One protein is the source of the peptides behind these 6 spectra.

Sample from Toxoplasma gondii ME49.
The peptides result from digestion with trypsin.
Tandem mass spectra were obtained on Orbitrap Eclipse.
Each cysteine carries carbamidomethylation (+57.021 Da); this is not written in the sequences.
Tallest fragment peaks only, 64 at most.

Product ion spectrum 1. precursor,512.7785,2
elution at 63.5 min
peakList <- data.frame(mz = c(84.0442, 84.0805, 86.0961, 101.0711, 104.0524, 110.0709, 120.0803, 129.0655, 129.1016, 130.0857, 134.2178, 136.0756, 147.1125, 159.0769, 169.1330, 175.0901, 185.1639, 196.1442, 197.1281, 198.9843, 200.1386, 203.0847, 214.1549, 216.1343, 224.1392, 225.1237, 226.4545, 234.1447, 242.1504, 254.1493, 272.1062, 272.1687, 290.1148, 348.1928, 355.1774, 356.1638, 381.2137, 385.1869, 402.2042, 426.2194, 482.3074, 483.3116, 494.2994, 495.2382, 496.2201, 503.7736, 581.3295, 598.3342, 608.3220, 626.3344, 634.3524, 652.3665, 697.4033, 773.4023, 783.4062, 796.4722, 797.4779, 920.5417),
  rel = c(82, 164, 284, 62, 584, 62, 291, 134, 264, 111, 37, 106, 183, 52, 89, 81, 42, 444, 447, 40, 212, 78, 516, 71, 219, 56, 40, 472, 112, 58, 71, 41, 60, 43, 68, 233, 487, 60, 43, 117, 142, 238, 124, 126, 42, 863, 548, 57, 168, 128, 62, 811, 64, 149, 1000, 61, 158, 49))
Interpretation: QIMASIFSK
Assignment confidence: high
Fragment annotation:
- 147.11: y1
- 234.14: y2
- 381.21: y3
- 494.30: y4
- 581.33: y5
- 652.37: y6
- 783.41: y7
- 242.15: b2
- 129.10: y1-H2O
- 130.09: y1-NH3
- 216.13: y2-H2O
- 634.35: y6-H2O
- 224.14: b2-H2O
- 225.12: b2-NH3
- 355.18: b3-H2O
- 356.16: b3-NH3
- 426.22: b4-H2O
- 626.33: b6-H2O
- 773.40: b7-H2O
- 101.07: a1
- 214.15: a2
- 503.77: parent-H2O++
- 159.08: internal AS
- 175.09: internal MA-CO
- 203.08: internal MA
- 272.11: internal MAS-H2O
- 290.11: internal MAS
- 348.19: internal SIF
- 84.04: imm. Q-NH3
- 84.08: imm. K-NH3
- 86.10: imm. L/I
- 104.05: imm. M
- 120.08: imm. F

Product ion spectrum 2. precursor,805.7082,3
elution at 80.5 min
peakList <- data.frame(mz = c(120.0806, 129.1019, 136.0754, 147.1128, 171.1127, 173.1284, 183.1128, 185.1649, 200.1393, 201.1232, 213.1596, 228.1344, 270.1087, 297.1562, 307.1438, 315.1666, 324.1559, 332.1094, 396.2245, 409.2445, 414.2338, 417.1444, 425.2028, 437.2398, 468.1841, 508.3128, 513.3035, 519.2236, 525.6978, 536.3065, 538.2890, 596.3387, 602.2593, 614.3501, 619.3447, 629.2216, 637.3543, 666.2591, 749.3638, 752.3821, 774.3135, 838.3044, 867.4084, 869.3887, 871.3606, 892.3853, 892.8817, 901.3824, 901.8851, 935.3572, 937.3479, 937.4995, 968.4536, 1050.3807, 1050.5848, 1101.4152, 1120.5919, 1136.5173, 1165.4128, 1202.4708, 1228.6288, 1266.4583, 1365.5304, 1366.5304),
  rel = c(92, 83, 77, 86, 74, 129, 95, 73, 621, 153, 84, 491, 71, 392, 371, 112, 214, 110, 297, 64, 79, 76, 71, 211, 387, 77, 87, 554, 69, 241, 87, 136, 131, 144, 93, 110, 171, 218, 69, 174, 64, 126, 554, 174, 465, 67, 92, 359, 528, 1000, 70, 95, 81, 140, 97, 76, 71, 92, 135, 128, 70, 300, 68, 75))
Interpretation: NLSVVTPPELVTDDPGDM(+15.99)PDCK
Assignment confidence: high
Fragment annotation:
- 147.11: y1
- 307.14: y2
- 519.22: y4
- 666.26: y5
- 838.30: y7
- 935.36: y8
- 468.18: y8++
- 1050.38: y9
- 525.70: y9++
- 1165.41: y10
- 1266.46: y11
- 1365.53: y12
- 901.38: y16++
- 228.13: b2
- 315.17: b3
- 414.23: b4
- 513.30: b5
- 614.35: b6
- 937.50: b9
- 1050.58: b10
- 129.10: y1-H2O
- 602.26: y5-CH4SO
- 774.31: y7-CH4SO
- 871.36: y8-CH4SO
- 1101.42: y10-CH4SO
- 1202.47: y11-CH4SO
- 869.39: y16-CH4SO++
- 892.39: y16-H2O++
- 297.16: b3-H2O
- 396.22: b4-H2O
- 596.34: b6-H2O
- 200.14: a2
- 173.13: internal LS-CO
- 183.11: internal LS-H2O
- 185.16: internal LV-CO
- 201.12: internal LS
- 213.16: internal LV
- 270.11: internal DPG
- 324.16: internal PPE
- 332.11: internal TDD
- 417.14: internal PGDM(+15.99)
- 425.20: internal TPPE
- 437.24: internal PPEL
- 536.31: internal PPELV
- 629.22: internal PGDM(+15.99)PD
- 637.35: internal PPELVT
- 892.88: y16-H2O++ 13C
- 901.89: y16++ 13C
- 1366.53: y12 13C

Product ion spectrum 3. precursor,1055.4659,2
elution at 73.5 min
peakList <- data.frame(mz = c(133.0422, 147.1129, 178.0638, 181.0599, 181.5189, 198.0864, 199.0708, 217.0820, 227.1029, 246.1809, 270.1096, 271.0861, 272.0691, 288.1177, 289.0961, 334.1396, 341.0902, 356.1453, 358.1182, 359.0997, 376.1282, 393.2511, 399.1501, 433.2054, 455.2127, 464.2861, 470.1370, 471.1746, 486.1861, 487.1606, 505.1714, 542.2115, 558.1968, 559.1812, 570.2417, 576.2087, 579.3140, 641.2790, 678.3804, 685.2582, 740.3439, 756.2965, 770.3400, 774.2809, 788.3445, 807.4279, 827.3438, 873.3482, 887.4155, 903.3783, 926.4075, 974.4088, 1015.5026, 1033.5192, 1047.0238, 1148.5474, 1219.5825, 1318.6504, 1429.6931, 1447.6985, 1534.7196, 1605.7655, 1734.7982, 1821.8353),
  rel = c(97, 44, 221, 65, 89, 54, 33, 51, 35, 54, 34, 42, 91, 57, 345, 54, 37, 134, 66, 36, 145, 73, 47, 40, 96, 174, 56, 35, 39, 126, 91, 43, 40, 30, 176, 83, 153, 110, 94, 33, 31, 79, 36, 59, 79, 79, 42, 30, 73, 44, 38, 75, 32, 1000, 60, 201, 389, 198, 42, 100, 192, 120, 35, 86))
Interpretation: CQSEASEVADPEEVDAFVK
Assignment confidence: high
Fragment annotation:
- 147.11: y1
- 246.18: y2
- 393.25: y3
- 464.29: y4
- 579.31: y5
- 678.38: y6
- 807.43: y7
- 1033.52: y9
- 1148.55: y10
- 1219.58: y11
- 1318.65: y12
- 1447.70: y13
- 1534.72: y14
- 1605.77: y15
- 1734.80: y16
- 1821.84: y17
- 289.10: b2
- 376.13: b3
- 505.17: b4
- 576.21: b5
- 1015.50: y9-H2O
- 1429.69: y13-H2O
- 271.09: b2-H2O
- 272.07: b2-NH3
- 358.12: b3-H2O
- 359.10: b3-NH3
- 487.16: b4-H2O
- 558.20: b5-H2O
- 559.18: b5-NH3
- 873.35: b8-H2O
- 133.04: a1
- 199.07: internal SE-H2O
- 217.08: internal SE
- 227.10: internal PE
- 270.11: internal SEA-H2O
- 288.12: internal SEA
- 334.14: internal DAF
- 356.15: internal PEE
- 433.21: internal VDAF
- 455.21: internal PEEV
- 471.17: internal DPEE
- 570.24: internal PEEVD
- 641.28: internal PEEVDA

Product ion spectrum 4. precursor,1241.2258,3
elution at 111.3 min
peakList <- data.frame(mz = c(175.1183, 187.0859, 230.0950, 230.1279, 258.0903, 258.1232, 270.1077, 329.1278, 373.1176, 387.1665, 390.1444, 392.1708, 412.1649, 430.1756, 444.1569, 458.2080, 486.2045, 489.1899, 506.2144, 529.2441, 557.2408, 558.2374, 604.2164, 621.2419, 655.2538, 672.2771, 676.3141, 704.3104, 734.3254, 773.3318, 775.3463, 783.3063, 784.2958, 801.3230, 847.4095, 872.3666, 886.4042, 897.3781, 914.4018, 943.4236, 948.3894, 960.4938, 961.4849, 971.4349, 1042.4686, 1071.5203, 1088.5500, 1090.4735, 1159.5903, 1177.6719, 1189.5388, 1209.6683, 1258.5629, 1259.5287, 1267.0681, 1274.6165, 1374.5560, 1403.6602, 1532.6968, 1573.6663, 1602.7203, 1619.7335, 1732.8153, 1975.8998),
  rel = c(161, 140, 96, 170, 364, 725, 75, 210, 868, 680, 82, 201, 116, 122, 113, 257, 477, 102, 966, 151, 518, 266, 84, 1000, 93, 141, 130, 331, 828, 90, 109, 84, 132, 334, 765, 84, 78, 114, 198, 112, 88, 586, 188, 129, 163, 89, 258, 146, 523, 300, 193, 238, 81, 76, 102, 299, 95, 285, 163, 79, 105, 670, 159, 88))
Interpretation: AWEVPCDIAFPCATQNEISEEDAQLLIDNGCR
Assignment confidence: high
Fragment annotation:
- 175.12: y1
- 392.17: y3
- 506.21: y4
- 621.24: y5
- 734.33: y6
- 847.41: y7
- 960.49: y8
- 1088.55: y9
- 1159.59: y10
- 1274.62: y11
- 1403.66: y12
- 1532.70: y13
- 1619.73: y14
- 1732.82: y15
- 1975.90: y17
- 1267.07: y22++
- 258.12: b2
- 387.17: b3
- 971.43: b8
- 1042.47: b9
- 1189.54: b10
- 489.19: y4-NH3
- 604.22: y5-NH3
- 1071.52: y9-NH3
- 1602.72: y14-NH3
- 1258.56: y22-NH3++
- 230.13: a2
- 230.10: internal PC-CO
- 258.09: internal PC
- 329.13: internal PCA
- 373.12: internal PCD
- 430.18: internal PCAT
- 486.20: internal EVPC
- 557.24: internal PCDIA
- 558.24: internal PCATQ
- 672.28: internal PCATQN
- 704.31: internal PCDIAF

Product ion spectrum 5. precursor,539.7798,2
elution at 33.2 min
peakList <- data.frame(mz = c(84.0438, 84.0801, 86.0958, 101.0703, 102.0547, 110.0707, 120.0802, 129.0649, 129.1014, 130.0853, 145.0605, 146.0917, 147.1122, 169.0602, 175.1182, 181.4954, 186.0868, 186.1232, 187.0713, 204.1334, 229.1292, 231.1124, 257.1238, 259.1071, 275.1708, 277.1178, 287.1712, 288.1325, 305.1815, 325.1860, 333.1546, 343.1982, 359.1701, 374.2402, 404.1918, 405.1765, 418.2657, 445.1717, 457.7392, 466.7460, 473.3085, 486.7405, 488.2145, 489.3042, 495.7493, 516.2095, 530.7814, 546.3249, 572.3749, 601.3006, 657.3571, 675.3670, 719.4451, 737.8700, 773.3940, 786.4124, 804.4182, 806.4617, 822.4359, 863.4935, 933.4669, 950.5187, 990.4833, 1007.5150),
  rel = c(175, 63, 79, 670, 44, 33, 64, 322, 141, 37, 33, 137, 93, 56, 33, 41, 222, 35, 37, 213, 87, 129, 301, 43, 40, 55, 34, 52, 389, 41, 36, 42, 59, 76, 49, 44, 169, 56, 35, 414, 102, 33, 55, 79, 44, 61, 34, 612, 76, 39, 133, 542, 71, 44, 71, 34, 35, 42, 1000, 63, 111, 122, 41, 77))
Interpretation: AGQFEGALTGK
Assignment confidence: high
Fragment annotation:
- 147.11: y1
- 204.13: y2
- 305.18: y3
- 418.27: y4
- 489.30: y5
- 546.32: y6
- 675.37: y7
- 822.44: y8
- 1007.52: y10
- 129.06: b2
- 257.12: b3
- 404.19: b4
- 129.10: y1-H2O
- 130.09: y1-NH3
- 186.12: y2-H2O
- 287.17: y3-H2O
- 657.36: y7-H2O
- 804.42: y8-H2O
- 933.47: y9-NH3
- 466.75: y9-H2O++
- 990.48: y10-NH3
- 495.75: y10-NH3++
- 516.21: b5-NH3
- 101.07: a2
- 229.13: a3
- 169.06: internal EG-H2O
- 186.09: internal GQ
- 187.07: internal EG
- 259.11: internal FE-H2O
- 277.12: internal FE
- 333.15: internal GQF
- 343.20: internal GALT
- 405.18: internal QFE
- 84.04: imm. E-H2O
- 84.08: imm. K-NH3
- 86.10: imm. L/I
- 102.05: imm. E
- 120.08: imm. F

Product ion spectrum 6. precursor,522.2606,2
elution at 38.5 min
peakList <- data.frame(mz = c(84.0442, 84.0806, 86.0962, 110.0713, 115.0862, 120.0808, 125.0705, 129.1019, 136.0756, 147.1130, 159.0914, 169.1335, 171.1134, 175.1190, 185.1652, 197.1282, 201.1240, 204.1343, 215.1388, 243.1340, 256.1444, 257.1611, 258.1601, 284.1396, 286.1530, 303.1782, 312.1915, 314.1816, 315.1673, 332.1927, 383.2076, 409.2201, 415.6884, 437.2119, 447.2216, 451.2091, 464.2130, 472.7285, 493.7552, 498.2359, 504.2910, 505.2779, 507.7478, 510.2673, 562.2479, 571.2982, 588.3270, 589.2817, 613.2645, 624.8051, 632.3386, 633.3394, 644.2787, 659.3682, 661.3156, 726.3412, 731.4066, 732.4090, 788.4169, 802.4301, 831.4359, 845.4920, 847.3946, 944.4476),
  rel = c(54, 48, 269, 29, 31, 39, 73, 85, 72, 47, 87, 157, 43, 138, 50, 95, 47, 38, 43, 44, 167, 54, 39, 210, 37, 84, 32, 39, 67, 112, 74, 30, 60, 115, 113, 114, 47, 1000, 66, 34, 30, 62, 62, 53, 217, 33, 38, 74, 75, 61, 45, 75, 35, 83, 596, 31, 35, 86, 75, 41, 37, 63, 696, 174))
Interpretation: VPWVDDQGK
Assignment confidence: high
Fragment annotation:
- 147.11: y1
- 204.13: y2
- 332.19: y3
- 447.22: y4
- 562.25: y5
- 661.32: y6
- 847.39: y7
- 944.45: y8
- 472.73: y8++
- 197.13: b2
- 383.21: b3
- 129.10: y1-H2O
- 314.18: y3-H2O
- 315.17: y3-NH3
- 415.69: y7-NH3++
- 464.21: y8-NH3++
- 169.13: a2
- 256.14: internal PW-CO
- 258.16: internal WV-CO
- 284.14: internal PW
- 286.15: internal WV
- 498.24: internal PWVD
- 613.26: internal PWVDD
- 84.04: imm. Q-NH3
- 84.08: imm. K-NH3
- 159.09: imm. W

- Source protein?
  glutamate dehydrogenase (NADP(+)) (TGME49_293180, A0A125YZM4).

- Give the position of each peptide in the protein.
  NLSVVTPPELVTDDPGDMPDCK (95-116), CQSEASEVADPEEVDAFVK (121-139), VPWVDDQGK (190-198), AGQFEGALTGK (313-323), AWEVPCDIAFPCATQNEISEEDAQLLIDNGCR (439-470), QIMASIFSK (533-541).

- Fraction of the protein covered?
  18%, that is 102 of 578 residues.